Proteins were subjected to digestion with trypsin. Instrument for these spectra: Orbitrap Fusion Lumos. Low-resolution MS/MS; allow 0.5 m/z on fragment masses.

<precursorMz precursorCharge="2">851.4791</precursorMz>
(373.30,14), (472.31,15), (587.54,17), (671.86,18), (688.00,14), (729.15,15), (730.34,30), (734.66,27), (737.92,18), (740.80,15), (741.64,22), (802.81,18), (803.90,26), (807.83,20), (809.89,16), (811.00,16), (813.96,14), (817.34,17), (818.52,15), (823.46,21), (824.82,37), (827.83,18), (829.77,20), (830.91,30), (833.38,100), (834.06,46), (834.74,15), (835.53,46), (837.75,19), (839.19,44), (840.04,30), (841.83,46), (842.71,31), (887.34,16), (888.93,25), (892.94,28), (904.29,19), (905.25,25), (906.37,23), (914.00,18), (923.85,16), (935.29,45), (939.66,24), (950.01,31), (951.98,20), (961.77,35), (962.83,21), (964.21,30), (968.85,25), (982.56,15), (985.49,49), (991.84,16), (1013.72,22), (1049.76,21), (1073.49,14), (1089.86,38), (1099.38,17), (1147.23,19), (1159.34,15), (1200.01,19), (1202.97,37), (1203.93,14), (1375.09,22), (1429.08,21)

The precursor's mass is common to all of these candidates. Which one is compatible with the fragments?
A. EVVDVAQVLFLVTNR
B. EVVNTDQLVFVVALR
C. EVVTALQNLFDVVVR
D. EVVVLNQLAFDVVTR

Select C (EVVTALQNLFDVVVR). b and y ion matches: 7 for A, 5 for B, 13 for C and 4 for D.

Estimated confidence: confident, 99%
Fragment ions:
ion	m/z
y5	587.54
y6 +F	734.66
y8 +NL	961.77
y9 +Q	1089.86
y10 +L	1202.97
y12 +TA	1375.09
y13(2+) +V	737.92
b7	741.64
b9 +NL	968.85
b13	1429.08
b8-H2O	837.75
y8+i	962.83
y10+i	1203.93